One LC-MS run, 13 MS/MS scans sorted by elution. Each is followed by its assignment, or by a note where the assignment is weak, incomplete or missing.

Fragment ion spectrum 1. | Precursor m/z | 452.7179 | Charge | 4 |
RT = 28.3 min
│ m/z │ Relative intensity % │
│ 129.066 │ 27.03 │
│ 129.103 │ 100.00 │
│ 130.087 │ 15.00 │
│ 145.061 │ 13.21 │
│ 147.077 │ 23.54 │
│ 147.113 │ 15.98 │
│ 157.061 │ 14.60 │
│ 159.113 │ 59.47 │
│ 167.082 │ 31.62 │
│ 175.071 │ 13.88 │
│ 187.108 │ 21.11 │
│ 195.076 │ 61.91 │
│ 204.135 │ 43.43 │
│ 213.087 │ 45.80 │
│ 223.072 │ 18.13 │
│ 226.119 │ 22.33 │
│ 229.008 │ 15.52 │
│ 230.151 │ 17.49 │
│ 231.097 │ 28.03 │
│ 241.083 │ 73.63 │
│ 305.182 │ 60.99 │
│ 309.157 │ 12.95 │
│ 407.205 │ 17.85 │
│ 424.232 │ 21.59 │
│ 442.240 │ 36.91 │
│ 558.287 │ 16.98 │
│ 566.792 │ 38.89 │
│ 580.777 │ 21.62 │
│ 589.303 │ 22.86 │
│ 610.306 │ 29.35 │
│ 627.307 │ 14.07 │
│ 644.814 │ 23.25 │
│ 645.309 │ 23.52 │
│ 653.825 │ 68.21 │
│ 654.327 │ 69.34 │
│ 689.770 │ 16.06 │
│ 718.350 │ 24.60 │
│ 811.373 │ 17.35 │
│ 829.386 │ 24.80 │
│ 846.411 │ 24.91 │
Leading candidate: EEGSVSSGTKQEFHTGK
Confidence: confident
Lower-ranked matches: n/a
Cleavages seen: 10 of 16
Observed mass: 1806.842 Da
Fragment ions: 129.10 (y1-18), 130.09 (y1-17), 145.06 (GS internal), 147.08 (SS-28 internal), 147.11 (y1), 157.06 (SS-18 internal), 175.07 (SS internal), 187.11 (y2-17), 204.14 (y2), 230.15 (TK internal), 231.10 (a2), 241.08 (b2-18), 305.18 (y3), 407.21 (y11^3), 424.23 (y4-18), 442.24 (y4), 566.79 (y10^2), 589.30 (y5), 610.31 (y11^2), 644.81 (y12-18^2), 645.31 (y12-17^2), 653.83 (y12^2), 654.33 (y12^2 13C), 718.35 (y6), 829.39 (y7-17), 846.41 (y7)

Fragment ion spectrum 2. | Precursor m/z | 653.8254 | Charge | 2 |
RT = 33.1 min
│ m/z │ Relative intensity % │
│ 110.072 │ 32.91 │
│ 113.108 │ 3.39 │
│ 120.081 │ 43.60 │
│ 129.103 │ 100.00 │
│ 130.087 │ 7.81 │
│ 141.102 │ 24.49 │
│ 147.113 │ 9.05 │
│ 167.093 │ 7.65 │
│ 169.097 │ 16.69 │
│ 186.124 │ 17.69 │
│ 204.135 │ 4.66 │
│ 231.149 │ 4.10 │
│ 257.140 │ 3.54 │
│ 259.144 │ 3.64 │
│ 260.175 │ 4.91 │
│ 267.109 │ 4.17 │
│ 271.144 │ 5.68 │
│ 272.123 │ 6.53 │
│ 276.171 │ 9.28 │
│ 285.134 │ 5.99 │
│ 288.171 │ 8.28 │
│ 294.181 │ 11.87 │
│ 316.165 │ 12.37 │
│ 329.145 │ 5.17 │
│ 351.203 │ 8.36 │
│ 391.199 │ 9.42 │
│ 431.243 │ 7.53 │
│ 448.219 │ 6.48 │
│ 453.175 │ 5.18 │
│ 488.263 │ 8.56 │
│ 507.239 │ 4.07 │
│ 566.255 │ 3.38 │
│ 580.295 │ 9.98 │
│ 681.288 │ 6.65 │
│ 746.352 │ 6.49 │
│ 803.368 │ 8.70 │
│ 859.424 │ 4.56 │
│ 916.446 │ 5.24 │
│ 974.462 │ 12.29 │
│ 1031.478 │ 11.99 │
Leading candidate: KATVC[Carbamidomethyl]QDLESR
Confidence: tentative
Lower-ranked matches: QGFGNIATNAEGK, doubtful
More than one peptide fits the precursor and some of the fragments.
Observed mass: 1305.636 Da
Fragment ions for the first candidate: 391.20 (y3), 803.37 (b7), 916.45 (b8)

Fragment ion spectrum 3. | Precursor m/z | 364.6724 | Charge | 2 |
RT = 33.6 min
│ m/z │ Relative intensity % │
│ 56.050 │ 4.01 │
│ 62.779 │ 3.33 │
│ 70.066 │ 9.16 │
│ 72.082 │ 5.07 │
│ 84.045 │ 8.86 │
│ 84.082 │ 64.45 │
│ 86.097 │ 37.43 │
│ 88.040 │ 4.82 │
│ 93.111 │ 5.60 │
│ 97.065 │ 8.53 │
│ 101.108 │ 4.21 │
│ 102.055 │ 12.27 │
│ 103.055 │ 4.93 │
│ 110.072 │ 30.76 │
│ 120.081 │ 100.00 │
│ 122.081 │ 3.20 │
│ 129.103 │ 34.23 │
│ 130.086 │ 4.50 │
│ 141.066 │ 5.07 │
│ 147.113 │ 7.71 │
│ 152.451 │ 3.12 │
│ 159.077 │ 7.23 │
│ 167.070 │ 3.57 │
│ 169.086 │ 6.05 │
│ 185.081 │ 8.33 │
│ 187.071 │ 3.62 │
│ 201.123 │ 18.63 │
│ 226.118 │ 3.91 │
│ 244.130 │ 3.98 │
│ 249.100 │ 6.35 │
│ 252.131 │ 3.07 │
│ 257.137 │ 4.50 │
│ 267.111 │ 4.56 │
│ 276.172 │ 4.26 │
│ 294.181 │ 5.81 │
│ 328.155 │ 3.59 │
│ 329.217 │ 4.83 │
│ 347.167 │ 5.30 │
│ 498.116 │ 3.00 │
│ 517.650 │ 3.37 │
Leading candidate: SDQHGGK
Confidence: tentative
Lower-ranked matches: n/a
Observed mass: 727.330 Da
Fragment ions: 84.05 (imm(Q-17)), 84.08 (imm(K-17)), 88.04 (imm(D)), 101.11 (imm(K)), 110.07 (imm(H)), 129.10 (y1-18), 130.09 (y1-17), 147.11 (y1), 244.13 (y3-17)

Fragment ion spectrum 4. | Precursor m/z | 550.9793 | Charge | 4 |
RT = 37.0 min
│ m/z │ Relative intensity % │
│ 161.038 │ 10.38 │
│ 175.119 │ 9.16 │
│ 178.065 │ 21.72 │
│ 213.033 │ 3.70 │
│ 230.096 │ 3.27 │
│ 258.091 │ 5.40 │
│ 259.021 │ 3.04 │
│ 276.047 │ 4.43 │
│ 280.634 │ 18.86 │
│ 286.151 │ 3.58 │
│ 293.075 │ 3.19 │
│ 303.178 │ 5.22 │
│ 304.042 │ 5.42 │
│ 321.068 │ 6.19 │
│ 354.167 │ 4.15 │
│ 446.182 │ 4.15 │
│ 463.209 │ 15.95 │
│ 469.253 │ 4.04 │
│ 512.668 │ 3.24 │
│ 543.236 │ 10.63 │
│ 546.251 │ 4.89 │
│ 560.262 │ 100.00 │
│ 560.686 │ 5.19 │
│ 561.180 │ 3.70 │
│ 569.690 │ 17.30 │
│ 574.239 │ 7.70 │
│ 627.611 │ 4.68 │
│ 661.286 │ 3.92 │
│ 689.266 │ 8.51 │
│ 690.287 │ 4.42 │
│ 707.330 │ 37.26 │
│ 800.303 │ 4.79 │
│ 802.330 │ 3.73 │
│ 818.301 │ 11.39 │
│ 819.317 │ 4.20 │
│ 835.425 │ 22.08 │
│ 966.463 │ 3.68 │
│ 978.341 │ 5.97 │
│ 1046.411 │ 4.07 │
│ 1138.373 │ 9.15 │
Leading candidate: C[Carbamidomethyl]C[Carbamidomethyl]EDGMRDNPMKFPC[Carbamidomethyl]QR
Confidence: confident
Lower-ranked matches: n/a
Cleavages seen: 11 of 16
Observed mass: 2199.888 Da
Fragment ions: 175.12 (y1), 230.10 (PC[Carbamidomethyl]-28 internal), 258.09 (PC[Carbamidomethyl] internal), 280.63 (y4^2), 286.15 (y2-17), 293.08 (a2), 303.18 (y2), 321.07 (b2), 354.17 (y5^2), 446.18 (y3-17), 463.21 (y3), 512.67 (b8^2), 543.24 (y4-17), 546.25 (y13^3), 560.26 (y4), 560.69 (b9-18^2), 561.18 (b9-17^2), 569.69 (b9^2), 627.61 (y15^3), 707.33 (y5), 835.43 (y6), 966.46 (y7), 1138.37 (b9)

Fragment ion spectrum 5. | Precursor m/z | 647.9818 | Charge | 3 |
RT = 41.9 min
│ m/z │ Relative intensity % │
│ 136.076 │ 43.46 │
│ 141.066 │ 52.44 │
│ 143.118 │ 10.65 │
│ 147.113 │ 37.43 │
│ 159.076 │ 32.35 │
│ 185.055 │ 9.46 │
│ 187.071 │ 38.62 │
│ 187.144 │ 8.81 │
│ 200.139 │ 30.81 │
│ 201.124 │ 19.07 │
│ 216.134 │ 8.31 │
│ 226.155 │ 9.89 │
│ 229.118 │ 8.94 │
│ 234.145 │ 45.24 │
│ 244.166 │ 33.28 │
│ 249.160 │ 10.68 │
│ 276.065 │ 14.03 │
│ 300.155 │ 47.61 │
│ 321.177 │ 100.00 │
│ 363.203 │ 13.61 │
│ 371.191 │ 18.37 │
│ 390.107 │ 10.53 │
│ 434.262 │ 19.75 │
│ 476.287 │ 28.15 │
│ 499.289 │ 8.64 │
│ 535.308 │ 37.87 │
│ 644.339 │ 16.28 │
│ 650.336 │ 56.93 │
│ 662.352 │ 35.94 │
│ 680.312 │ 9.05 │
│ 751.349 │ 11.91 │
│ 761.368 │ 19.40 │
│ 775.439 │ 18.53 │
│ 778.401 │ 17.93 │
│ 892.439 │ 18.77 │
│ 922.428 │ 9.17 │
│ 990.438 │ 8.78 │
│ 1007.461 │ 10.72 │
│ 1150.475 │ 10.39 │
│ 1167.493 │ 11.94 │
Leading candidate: ADLAKYIC[Carbamidomethyl]DNQDTISSK
Confidence: confident
Lower-ranked matches: n/a
Cleavages seen: 15 of 16
Observed mass: 1940.924 Da
Fragment ions: 136.08 (imm(Y)), 147.11 (y1), 159.08 (a2), 187.07 (b2), 200.14 (AK internal), 201.12 (IS internal), 216.13 (y2-18), 229.12 (DL internal), 234.15 (y2), 276.07 (C[Carbamidomethyl]D internal), 300.16 (b3), 321.18 (y3), 363.20 (AKY internal), 371.19 (b4), 390.11 (C[Carbamidomethyl]DN internal), 434.26 (y4), 476.29 (LAKY internal), 499.29 (b5), 535.31 (y5), 644.34 (b6-18), 650.34 (y6), 662.35 (b6), 761.37 (y7-17), 775.44 (b7), 778.40 (y7), 892.44 (y8), 990.44 (y9-17), 1007.46 (y9), 1150.48 (y10-17), 1167.49 (y10)

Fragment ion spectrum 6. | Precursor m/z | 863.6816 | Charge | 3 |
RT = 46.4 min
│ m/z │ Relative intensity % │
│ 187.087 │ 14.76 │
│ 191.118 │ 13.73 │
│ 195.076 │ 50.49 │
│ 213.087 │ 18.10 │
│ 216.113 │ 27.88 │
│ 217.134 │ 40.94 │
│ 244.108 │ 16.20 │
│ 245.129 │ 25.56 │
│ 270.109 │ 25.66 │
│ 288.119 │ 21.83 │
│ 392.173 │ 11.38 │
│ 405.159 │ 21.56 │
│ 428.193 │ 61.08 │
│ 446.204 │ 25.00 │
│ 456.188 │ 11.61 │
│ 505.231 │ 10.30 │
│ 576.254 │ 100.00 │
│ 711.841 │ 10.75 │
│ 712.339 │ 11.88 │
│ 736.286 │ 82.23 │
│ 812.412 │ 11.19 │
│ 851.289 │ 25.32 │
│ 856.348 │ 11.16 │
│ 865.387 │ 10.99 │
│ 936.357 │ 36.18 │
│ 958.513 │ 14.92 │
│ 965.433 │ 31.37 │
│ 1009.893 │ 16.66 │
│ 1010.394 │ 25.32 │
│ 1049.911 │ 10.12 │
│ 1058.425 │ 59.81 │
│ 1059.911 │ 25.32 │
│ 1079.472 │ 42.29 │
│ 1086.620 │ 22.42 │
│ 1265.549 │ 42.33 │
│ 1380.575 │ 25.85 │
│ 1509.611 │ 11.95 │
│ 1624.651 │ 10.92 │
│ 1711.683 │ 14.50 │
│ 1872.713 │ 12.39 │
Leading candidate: ETGWPFC[Carbamidomethyl]SDEDWNTKC[Carbamidomethyl]PSGC[Carbamidomethyl]R
Confidence: confident
Lower-ranked matches: n/a
Cleavages seen: 14 of 20
Observed mass: 2588.023 Da
Fragment ions: 213.09 (b2-18), 216.11 (GW-28 internal), 217.13 (PF-28 internal), 244.11 (GW internal), 245.13 (PF internal), 270.11 (b3-18), 288.12 (b3), 392.17 (y3), 405.16 (PFC[Carbamidomethyl] internal), 456.19 (b4-18), 576.25 (y5), 736.29 (y6), 856.35 (y14^2), 936.36 (y15^2), 965.43 (y8), 1009.89 (y16^2), 1010.39 (y16^2 13C), 1049.91 (y17-17^2), 1058.43 (y17^2), 1079.47 (y9), 1265.55 (y10), 1380.58 (y11), 1509.61 (y12), 1624.65 (y13), 1711.68 (y14)

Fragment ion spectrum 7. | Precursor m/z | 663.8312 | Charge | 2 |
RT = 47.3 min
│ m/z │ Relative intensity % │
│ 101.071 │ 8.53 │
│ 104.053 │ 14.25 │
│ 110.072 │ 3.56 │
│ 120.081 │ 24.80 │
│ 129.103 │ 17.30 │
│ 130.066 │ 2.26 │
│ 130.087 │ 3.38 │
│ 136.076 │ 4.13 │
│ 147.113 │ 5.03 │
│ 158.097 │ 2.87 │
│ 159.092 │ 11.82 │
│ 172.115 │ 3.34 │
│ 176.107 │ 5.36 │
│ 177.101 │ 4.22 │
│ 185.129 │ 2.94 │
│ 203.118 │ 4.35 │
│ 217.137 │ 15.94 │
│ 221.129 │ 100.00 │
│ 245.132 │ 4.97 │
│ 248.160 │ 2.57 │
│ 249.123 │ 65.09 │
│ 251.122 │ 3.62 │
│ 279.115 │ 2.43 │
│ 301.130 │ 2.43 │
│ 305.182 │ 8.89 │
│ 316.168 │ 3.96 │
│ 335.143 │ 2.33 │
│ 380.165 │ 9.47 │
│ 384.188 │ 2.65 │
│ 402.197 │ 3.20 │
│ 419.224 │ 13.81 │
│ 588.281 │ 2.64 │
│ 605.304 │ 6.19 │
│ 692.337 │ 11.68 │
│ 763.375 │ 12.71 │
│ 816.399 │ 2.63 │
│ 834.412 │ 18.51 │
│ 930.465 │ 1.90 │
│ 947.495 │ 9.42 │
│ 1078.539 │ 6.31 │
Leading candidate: TFMLAASWNGTK
Confidence: confident
Lower-ranked matches: n/a
Cleavages seen: 10 of 11
Observed mass: 1325.648 Da
Fragment ions: 104.05 (imm(M)), 120.08 (imm(F)), 129.10 (y1-18), 130.09 (y1-17), 147.11 (y1), 159.09 (imm(W)), 185.13 (LA internal), 217.14 (ML-28 internal), 221.13 (a2), 245.13 (ML internal), 248.16 (y2), 249.12 (b2), 251.12 (FM-28 internal), 279.12 (FM internal), 301.13 (WN internal), 305.18 (y3), 316.17 (MLA internal), 380.17 (b3), 402.20 (y4-17), 419.22 (y4), 588.28 (y5-17), 605.30 (y5), 692.34 (y6), 763.38 (y7), 816.40 (y8-18), 834.41 (y8), 930.47 (y9-17), 947.50 (y9), 1078.54 (y10)

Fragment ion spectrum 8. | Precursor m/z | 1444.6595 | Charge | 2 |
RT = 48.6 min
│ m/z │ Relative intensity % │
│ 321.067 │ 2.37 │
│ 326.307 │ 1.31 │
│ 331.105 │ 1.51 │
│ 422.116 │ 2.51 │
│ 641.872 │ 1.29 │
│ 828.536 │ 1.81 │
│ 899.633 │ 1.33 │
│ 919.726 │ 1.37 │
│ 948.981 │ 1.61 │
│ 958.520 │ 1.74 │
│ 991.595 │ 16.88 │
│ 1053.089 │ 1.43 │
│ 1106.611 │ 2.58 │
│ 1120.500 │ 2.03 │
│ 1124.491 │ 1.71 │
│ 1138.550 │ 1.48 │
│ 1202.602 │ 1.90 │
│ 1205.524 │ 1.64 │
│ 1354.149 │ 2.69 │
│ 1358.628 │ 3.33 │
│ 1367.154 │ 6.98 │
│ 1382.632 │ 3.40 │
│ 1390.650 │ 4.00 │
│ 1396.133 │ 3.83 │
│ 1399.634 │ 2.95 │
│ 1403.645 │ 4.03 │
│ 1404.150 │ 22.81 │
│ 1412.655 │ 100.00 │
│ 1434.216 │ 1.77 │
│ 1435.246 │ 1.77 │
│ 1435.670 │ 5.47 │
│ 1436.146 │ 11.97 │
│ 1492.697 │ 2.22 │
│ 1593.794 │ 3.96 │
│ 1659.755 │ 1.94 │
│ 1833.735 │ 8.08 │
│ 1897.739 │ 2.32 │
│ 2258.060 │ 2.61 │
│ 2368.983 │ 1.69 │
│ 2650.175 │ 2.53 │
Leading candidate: C[Carbamidomethyl]C[Carbamidomethyl]TKPESERM[Oxidation]PC[Carbamidomethyl]TEDYLSLILNR
Confidence: fairly confident
Lower-ranked matches: n/a
Cleavages seen: 7 of 22
Observed mass: 2887.304 Da
Fragment ions: 321.07 (b2), 422.12 (b3), 828.54 (y7), 948.98 (y15^2), 991.60 (y8), 1106.61 (y9), 1412.66 (prec-64^2), 1435.67 (prec-18^2), 1436.15 (prec-17^2), 1593.79 (y13), 1897.74 (b15)

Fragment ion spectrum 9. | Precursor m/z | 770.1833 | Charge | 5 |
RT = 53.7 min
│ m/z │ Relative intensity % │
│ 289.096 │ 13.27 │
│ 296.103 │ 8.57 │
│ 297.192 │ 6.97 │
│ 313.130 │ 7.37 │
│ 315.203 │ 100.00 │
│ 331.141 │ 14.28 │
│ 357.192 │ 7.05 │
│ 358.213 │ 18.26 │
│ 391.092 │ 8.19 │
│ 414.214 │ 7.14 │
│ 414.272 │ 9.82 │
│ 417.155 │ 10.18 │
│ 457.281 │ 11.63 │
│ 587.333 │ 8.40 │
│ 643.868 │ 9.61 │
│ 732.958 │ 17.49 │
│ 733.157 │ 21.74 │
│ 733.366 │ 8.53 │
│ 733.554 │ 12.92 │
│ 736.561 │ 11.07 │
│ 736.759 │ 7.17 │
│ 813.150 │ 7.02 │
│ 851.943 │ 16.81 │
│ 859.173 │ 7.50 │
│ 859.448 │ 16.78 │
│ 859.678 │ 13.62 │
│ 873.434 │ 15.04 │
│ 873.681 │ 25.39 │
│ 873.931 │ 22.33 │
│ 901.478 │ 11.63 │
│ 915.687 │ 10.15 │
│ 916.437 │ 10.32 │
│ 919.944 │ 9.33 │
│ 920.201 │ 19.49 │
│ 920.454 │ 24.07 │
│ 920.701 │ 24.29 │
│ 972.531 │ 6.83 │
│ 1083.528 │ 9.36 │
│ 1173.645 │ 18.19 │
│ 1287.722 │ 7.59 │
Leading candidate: GIWGSVC[Carbamidomethyl]DDGWAKKEEQVVC[Carbamidomethyl]QQLGC[Carbamidomethyl]GKPIFVPAK
Confidence: tentative
Lower-ranked matches: n/a
Observed mass: 3845.880 Da
Fragment ions: 297.19 (y3-18), 313.13 (WGS-18 internal), 315.20 (y3), 331.14 (WGS internal), 357.19 (b3), 358.21 (PIF internal), 391.09 (C[Carbamidomethyl]DD internal), 414.21 (b4), 414.27 (y4), 417.16 (C[Carbamidomethyl]QQ internal), 457.28 (AKKE internal), 587.33 (y11^2), 643.87 (y12^2), 851.94 (y15^2), 901.48 (y16^2), 1173.65 (y11)

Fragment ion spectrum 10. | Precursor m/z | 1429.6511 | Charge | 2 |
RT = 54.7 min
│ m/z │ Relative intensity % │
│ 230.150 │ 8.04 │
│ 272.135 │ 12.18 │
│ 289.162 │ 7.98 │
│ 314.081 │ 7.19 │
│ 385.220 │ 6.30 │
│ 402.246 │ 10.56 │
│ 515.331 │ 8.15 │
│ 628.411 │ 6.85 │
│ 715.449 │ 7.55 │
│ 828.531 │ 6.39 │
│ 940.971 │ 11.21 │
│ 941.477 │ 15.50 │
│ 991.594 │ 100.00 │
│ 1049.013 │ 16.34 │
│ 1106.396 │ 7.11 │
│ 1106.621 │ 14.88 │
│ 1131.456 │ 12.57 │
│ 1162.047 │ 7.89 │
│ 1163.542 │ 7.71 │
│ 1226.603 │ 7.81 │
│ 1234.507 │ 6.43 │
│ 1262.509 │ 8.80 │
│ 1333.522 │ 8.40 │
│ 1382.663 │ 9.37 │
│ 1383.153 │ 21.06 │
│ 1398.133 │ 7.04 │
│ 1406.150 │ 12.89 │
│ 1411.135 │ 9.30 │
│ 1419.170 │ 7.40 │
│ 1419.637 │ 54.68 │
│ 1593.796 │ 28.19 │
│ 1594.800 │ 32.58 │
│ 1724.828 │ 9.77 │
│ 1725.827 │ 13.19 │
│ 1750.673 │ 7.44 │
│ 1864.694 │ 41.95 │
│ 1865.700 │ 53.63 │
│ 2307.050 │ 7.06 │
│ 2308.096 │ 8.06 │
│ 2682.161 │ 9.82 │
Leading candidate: C[Carbamidomethyl]C[Carbamidomethyl]TKPESERM[Oxidation]PC[Carbamidomethyl]AEDYLSLILNR
Confidence: fairly confident
Lower-ranked matches: n/a
Cleavages seen: 8 of 22
Observed mass: 2857.288 Da
Fragment ions: 272.14 (y2-17), 289.16 (y2), 385.22 (y3-17), 402.25 (y3), 515.33 (y4), 628.41 (y5), 715.45 (y6), 828.53 (y7), 991.59 (y8), 1106.62 (y9), 1131.46 (b9-17)

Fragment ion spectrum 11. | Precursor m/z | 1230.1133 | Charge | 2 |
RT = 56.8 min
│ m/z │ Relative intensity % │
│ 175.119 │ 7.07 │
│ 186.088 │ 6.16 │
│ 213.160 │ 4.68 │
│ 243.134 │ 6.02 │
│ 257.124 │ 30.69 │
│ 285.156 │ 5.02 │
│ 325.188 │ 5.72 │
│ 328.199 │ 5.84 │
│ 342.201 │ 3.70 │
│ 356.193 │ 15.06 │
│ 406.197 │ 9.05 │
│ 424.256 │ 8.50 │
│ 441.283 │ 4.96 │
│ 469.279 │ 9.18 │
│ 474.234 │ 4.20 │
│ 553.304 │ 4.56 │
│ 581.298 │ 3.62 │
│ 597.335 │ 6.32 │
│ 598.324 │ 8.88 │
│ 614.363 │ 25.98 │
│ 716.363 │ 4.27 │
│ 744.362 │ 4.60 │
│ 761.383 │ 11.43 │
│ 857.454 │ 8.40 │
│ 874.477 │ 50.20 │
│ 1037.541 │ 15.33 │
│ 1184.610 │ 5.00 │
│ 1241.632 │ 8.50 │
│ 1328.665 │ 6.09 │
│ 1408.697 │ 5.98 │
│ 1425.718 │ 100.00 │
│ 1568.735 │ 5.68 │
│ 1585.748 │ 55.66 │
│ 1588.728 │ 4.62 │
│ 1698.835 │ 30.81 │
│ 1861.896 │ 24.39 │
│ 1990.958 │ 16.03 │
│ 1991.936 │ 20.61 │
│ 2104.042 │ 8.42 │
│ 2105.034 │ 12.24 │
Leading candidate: AGQVLEYLC[Carbamidomethyl]PSGFYPYPTQIR
Confidence: confident
Lower-ranked matches: n/a
Cleavages seen: 14 of 20
Observed mass: 2458.212 Da
Fragment ions: 175.12 (y1), 186.09 (GQ internal), 213.16 (VL internal), 243.13 (LE internal), 257.12 (b3), 285.16 (GQV internal), 328.20 (a4), 342.20 (VLE internal), 356.19 (b4), 406.20 (LEY internal), 441.28 (a5), 469.28 (b5), 581.30 (b6-17), 597.34 (y5-17), 598.32 (b6), 614.36 (y5), 744.36 (b7-17), 761.38 (b7), 874.48 (b8), 1037.54 (y8), 1184.61 (y9), 1241.63 (y10), 1328.67 (y11), 1408.70 (y12-17), 1425.72 (y12), 1585.75 (b14), 1698.84 (y14), 1861.90 (y15), 1990.96 (y16), 2104.04 (y17), 2105.03 (y17 13C)

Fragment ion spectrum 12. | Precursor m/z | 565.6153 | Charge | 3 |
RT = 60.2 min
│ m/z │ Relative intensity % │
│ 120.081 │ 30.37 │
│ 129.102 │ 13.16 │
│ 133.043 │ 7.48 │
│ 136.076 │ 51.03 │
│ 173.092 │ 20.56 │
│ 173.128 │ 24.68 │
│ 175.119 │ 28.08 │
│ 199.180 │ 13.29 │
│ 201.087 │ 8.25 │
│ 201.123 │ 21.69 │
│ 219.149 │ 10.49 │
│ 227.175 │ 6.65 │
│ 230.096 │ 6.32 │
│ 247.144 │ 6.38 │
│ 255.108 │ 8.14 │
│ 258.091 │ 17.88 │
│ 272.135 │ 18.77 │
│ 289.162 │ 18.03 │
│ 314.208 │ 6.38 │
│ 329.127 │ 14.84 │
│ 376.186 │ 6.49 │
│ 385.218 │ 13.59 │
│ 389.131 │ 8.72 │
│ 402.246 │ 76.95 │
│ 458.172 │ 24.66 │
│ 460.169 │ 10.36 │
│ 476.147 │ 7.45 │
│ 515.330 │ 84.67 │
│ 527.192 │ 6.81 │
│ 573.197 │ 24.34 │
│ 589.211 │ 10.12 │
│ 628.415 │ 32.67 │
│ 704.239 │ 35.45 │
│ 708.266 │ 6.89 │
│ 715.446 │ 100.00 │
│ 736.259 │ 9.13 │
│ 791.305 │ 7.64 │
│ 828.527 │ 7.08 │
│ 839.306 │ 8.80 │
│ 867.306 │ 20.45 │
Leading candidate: MPC[Carbamidomethyl]AEDYLSLILNR
Confidence: confident
Lower-ranked matches: n/a
Cleavages seen: 11 of 13
Observed mass: 1693.824 Da
Fragment ions: 133.04 (imm(C(cam))), 136.08 (imm(Y)), 173.09 (AE-28 internal), 173.13 (LS-28 internal), 175.12 (y1), 199.18 (LI-28 internal), 201.09 (AE internal), 201.12 (LS internal), 227.18 (LI internal), 230.10 (PC[Carbamidomethyl]-28 internal), 258.09 (PC[Carbamidomethyl] internal), 272.14 (y2-17), 289.16 (y2), 314.21 (LSL internal), 329.13 (PC[Carbamidomethyl]A internal), 385.22 (y3-17), 389.13 (b3), 402.25 (y3), 458.17 (PC[Carbamidomethyl]AE internal), 460.17 (b4), 476.15 (C[Carbamidomethyl]AED internal), 515.33 (y4), 573.20 (PC[Carbamidomethyl]AED internal), 589.21 (b5), 628.42 (y5), 704.24 (b6), 715.45 (y6), 736.26 (PC[Carbamidomethyl]AEDY internal), 828.53 (y7), 839.31 (a7), 867.31 (b7)

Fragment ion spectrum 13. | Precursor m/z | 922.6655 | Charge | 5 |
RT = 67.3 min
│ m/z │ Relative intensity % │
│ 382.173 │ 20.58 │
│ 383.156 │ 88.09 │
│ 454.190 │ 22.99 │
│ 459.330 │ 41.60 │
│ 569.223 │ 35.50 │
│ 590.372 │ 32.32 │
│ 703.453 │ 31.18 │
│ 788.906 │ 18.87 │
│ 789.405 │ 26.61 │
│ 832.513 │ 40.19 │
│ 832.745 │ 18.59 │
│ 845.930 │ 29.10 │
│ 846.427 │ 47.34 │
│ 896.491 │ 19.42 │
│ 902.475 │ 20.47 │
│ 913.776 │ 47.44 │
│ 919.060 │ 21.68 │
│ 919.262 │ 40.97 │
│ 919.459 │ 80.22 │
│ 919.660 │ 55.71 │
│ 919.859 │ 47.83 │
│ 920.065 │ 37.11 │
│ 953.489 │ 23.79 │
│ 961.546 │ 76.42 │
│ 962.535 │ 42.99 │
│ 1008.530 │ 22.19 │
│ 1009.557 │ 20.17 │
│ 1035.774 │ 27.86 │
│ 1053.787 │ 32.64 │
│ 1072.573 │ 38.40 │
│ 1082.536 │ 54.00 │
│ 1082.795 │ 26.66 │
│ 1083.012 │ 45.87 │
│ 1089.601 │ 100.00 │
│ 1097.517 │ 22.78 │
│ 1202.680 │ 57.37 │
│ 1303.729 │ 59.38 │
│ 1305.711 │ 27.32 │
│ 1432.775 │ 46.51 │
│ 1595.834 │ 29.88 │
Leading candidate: QGVDADINGLRQVLDNLTMEKSDLEMQYETLQEELMALKK
Confidence: tentative
Lower-ranked matches: n/a
Observed mass: 4608.291 Da
Fragment ions: 382.17 (b4-18), 383.16 (b4-17), 454.19 (b5-17), 459.33 (y4), 569.22 (b6-17), 590.37 (y5), 703.45 (y6), 788.91 (b15-18^2), 789.41 (b15-17^2), 845.93 (b16-18^2), 846.43 (b16-17^2), 902.48 (b17-18^2), 919.06 (prec-18^5), 919.26 (prec-17^5), 919.46 (y15-17^2), 953.49 (b18-17^2), 961.55 (y8), 1072.57 (y9-17), 1089.60 (y9), 1202.68 (y10), 1303.73 (y11), 1432.78 (y12), 1595.83 (y13)

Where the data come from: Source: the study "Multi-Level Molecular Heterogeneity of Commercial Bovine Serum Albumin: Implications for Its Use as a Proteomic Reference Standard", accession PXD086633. The biological source of the sample is Bos taurus. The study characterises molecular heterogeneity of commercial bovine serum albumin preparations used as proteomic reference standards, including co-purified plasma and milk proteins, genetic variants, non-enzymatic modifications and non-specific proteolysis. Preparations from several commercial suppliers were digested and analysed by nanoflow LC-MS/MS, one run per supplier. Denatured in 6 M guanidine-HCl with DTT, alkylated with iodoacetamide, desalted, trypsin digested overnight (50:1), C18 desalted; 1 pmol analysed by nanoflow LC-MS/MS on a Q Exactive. The sample: material: commercial serum albumin preparation; commercial source: Merck-Sigma; extract: reduced, carbamidomethylated, trypsin digest. Peptides were produced with trypsin as the protease. The spectra come from Q Exactive, and fragmentation was by HCD.